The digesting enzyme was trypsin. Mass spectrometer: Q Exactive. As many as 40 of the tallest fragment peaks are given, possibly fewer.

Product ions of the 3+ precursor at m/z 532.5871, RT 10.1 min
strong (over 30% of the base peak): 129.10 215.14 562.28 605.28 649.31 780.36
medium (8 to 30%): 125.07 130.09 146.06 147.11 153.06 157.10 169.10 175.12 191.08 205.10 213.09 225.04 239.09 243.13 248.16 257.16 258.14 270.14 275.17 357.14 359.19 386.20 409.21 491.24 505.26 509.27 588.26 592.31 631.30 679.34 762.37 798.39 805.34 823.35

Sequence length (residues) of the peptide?
It has 15 residues.

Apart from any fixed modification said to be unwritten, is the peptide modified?
No, there is none to report.

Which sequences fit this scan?
#1 ETKPATSTMSGTEQK | almost certain

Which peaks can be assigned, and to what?
129.10 -> y1-H2O, 130.09 -> y1-NH3, 147.11 -> y1, 169.10 -> int(PA), 213.09 -> b2-H2O, 257.16 -> y2-H2O, 258.14 -> y2-NH3, 270.14 -> int(PAT), 275.17 -> y2, 359.19 -> b3, 386.20 -> y3-H2O, 505.26 -> y4, 509.27 -> b5-H2O, 562.28 -> y5, 588.26 -> b12-NH3^2, 631.30 -> y6-H2O, 649.31 -> y6, 780.36 -> y7, 798.39 -> b8-H2O

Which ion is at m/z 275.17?
m/z 275.17 is y2: the last 2 residues (QK), charge 1+.